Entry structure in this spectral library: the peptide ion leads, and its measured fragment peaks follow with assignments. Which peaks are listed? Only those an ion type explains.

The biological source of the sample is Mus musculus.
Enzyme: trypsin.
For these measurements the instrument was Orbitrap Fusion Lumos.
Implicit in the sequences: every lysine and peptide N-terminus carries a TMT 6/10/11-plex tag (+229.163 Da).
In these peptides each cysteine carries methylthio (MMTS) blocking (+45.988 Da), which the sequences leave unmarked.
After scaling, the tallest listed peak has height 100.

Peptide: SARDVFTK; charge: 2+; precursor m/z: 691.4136
[230.170, 39.4%] (cleaved tag)
[317.202, 3.4%] (b1+)
[360.245, 1.7%] (a2+)
[376.275, 15.9%] (y1+)
[388.238, 2.7%] (b2+)
[477.323, 4.1%] (y2+)
[533.314, 1.9%] (y7++)
[544.340, 5.4%] (b3+)
[624.391, 3.3%] (y3+)
[642.341, 5.0%] (b4-NH3+)
[659.366, 9.4%] (b4+)
[682.408, 20.5%] (p-H2O++)
[682.900, 100.0%] (p-NH3++)
[723.459, 10.9%] (y4+)
[741.407, 3.3%] (b5-NH3+)
[758.435, 1.8%] (b5+)
[838.487, 7.7%] (y5+)
[888.475, 2.8%] (b6-NH3+)
[978.555, 2.0%] (a7+)
[1006.551, 2.6%] (b7+)
Match probability: 0.99

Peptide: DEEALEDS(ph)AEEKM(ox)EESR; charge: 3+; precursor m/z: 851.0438
[175.118, 16.3%] (y1+)
[230.170, 35.1%] (cleaved tag)
[262.151, 25.4%] (y2+)
[345.197, 15.4%] (b1+)
[391.193, 7.1%] (y3+)
[446.245, 3.7%] (a2+)
[474.239, 10.2%] (b2+)
[480.768, 4.6%] (y6-CH4SO++)
[512.767, 3.4%] (y6++)
[545.289, 6.9%] (y7-CH4SO++)
[575.286, 5.1%] (a3+)
[577.290, 3.1%] (y7++)
[603.280, 22.5%] (b3+)
[645.330, 12.1%] (y9-CH4SO++)
[646.322, 3.4%] (a4+)
[674.319, 28.0%] (b4+)
[677.329, 6.3%] (y9++)
[711.838, 6.7%] (y10-H3PO4++)
[759.408, 3.1%] (a5+)
[787.402, 19.1%] (b5+)
[818.383, 100.0%] (p-H3PO4+++)
[829.709, 21.6%] (p-CH4SO+++)
[845.038, 3.1%] (p-H2O+++)
[893.937, 9.5%] (b12-H3PO4++)
[916.445, 16.3%] (b6+)
[1031.471, 19.9%] (b7+)
[1096.508, 6.5%] (b15-H3PO4++)
[1100.493, 5.9%] (b8-H3PO4+)
[1140.007, 3.5%] (b16-H3PO4++)
[1171.529, 4.6%] (b9-H3PO4+)
[1300.570, 3.4%] (b10-H3PO4+)
[1429.619, 4.3%] (b11-H3PO4+)
Match probability: 0.99

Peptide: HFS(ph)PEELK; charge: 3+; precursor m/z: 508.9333
[102.055, 11.6%] (imm E)
[110.071, 25.5%] (imm H)
[120.080, 15.0%] (imm F)
[184.117, 3.1%] (b1++)
[199.107, 9.3%] (int(PE-CO))
[227.102, 10.7%] (int(PE))
[230.170, 39.7%] (cleaved tag)
[241.081, 5.0%] (int(EE-H2O))
[259.092, 4.0%] (int(EE))
[292.163, 28.1%] (b3-H3PO4++)
[339.234, 9.1%] (a1+)
[340.689, 28.1%] (b4-H3PO4++)
[367.229, 50.8%] (b1+)
[376.275, 100.0%] (y1+)
[405.210, 36.1%] (b5-H3PO4++)
[422.752, 5.0%] (y5++)
[454.198, 4.8%] (b5++)
[469.731, 25.9%] (b6-H3PO4++)
[476.276, 11.0%] (p-H3PO4+++)
[486.303, 4.8%] (a2+)
[489.359, 65.4%] (y2+)
[514.296, 9.2%] (b2+)
[583.318, 72.0%] (b3-H3PO4+)
[600.391, 13.7%] (y3-H2O+)
[618.402, 64.7%] (y3+)
[729.434, 22.7%] (y4-H2O+)
[747.444, 21.1%] (y4+)
[809.412, 11.7%] (b5-H3PO4+)
[844.496, 8.1%] (y5+)
[938.457, 11.1%] (b6-H3PO4+)
Match probability: 0.99

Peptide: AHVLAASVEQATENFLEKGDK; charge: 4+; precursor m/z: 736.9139
[102.055, 5.2%] (imm E)
[110.071, 6.1%] (imm H)
[120.080, 13.0%] (imm F)
[159.112, 3.4%] (int(SV-CO))
[187.107, 3.0%] (int(SV))
[201.123, 3.2%] (int(VE-CO))
[219.636, 3.9%] (b2++)
[229.118, 4.3%] (int(VE))
[230.170, 39.0%] (cleaved tag)
[240.098, 7.2%] (int(EQ-H2O))
[243.133, 3.0%] (int(LE))
[244.092, 3.3%] (int(EN))
[258.108, 7.1%] (int(EQ))
[269.171, 26.2%] (b3++)
[273.212, 2.6%] (a1+)
[301.207, 2.9%] (b1+)
[325.713, 32.7%] (b4++)
[357.177, 2.9%] (int(VEQ))
[361.231, 66.3%] (b5++)
[376.275, 47.9%] (y1+)
[396.749, 30.7%] (b6++)
[431.260, 100.0%] (b7-H2O++)
[438.266, 41.2%] (b2+)
[440.266, 19.8%] (b7++)
[453.294, 17.9%] (y4++)
[480.794, 19.6%] (b8-H2O++)
[491.302, 4.0%] (y2+)
[509.339, 2.7%] (a3+)
[517.815, 15.8%] (y5++)
[537.334, 34.6%] (b3+)
[548.324, 15.3%] (y3+)
[554.321, 16.6%] (b9++)
[574.358, 12.9%] (y6++)
[600.393, 2.8%] (int(LEK))
[609.345, 3.3%] (b10-H2O++)
[618.350, 8.7%] (b10++)
[647.892, 17.2%] (y7++)
[650.418, 22.9%] (b4+)
[653.870, 4.5%] (b11++)
[654.371, 6.3%] (b11++ isotope)
[695.385, 5.6%] (b12-H2O++)
[704.913, 31.5%] (y8++)
[721.455, 21.1%] (b5+)
[760.426, 4.8%] (y9-H2O++)
[769.434, 22.0%] (y9++)
[792.492, 18.2%] (b6+)
[819.958, 50.8%] (y10++)
[846.471, 7.6%] (y11-H2O++)
[855.476, 37.2%] (y11++)
[861.513, 19.9%] (b7-H2O+)
[879.524, 13.0%] (b7+)
[905.582, 5.8%] (y4+)
[910.494, 5.7%] (y12-H2O++)
[910.994, 22.3%] (y12-NH3++)
[919.505, 25.9%] (y12++)
[950.596, 2.8%] (a8+)
[960.582, 7.2%] (b8-H2O+)
[975.021, 10.2%] (y13-H2O++)
[975.520, 15.5%] (y13-NH3++)
[978.588, 4.0%] (b8+)
[984.027, 28.1%] (y13++)
[1033.556, 6.0%] (y14++)
[1034.623, 5.3%] (y5+)
[1068.567, 3.4%] (y15-NH3++)
[1077.074, 4.8%] (y15++)
[1107.635, 13.1%] (b9+)
[1112.595, 3.9%] (y16++)
[1147.710, 4.4%] (y6+)
Match probability: 0.99